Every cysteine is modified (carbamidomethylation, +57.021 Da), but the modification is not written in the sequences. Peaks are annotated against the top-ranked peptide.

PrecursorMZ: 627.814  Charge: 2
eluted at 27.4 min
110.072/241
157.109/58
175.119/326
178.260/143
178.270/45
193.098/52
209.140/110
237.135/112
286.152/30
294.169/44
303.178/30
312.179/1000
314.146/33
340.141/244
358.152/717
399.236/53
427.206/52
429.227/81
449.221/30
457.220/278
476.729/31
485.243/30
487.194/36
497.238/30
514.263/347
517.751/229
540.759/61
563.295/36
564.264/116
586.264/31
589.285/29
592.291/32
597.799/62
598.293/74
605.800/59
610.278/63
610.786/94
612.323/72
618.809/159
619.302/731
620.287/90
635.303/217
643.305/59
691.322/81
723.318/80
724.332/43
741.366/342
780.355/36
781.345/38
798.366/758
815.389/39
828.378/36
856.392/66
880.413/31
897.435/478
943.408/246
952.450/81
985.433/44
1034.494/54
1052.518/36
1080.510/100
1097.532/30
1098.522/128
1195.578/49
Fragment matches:
* 110.072 = immonium H
* 157.109 = y(1)-H2O
* 175.119 = y(1)
* 286.152 = y(2)-NH3
* 303.178 = y(2)
* 399.236 = b(3)
* 476.729 = b(8)++
* 497.238 = b(4)-NH3
* 514.263 = b(4)
* 540.759 = b(9)++
* 612.323 = y(5)
* 618.809 = precursor-H2O++
* 619.302 = precursor-NH3++
* 643.305 = b(5)
* 724.332 = y(6)-NH3
* 741.366 = y(6)
* 798.366 = b(7)-NH3
* 815.389 = b(7)
* 856.392 = y(7)
* 952.450 = b(8)
* 985.433 = y(8)
* 1052.518 = a(9)
* 1080.510 = b(9)
* 1098.522 = y(9)
Candidates:
1) RLEDEATHQR (confidence 99%)
Calculated monoisotopic mass: 1253.6113 Da | Bonds covered: 8 of 9 | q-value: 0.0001 | Species: Rhizobium etli | Precursor neutral mass: 1253.613 Da | Order taken from the database: A6-T7
Probably mixed in: GYHVYAHDHR [z=2] - y(2) 312.179, b(3) 358.152, y(3) 427.206, b(4) 457.220, y(4) 564.264, b(5) 620.287, y(5) 635.303, b(6) 691.322, b(7) 828.378, y(7) 897.435, b(8) 943.408, y(8) 1034.494

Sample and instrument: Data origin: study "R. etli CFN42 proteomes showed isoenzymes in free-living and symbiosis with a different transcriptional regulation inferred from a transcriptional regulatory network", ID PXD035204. Sampled organism(s): Rhizobium etli CFN 42. Proteins were cut into peptides with trypsin. Setup: LTQ, HCD.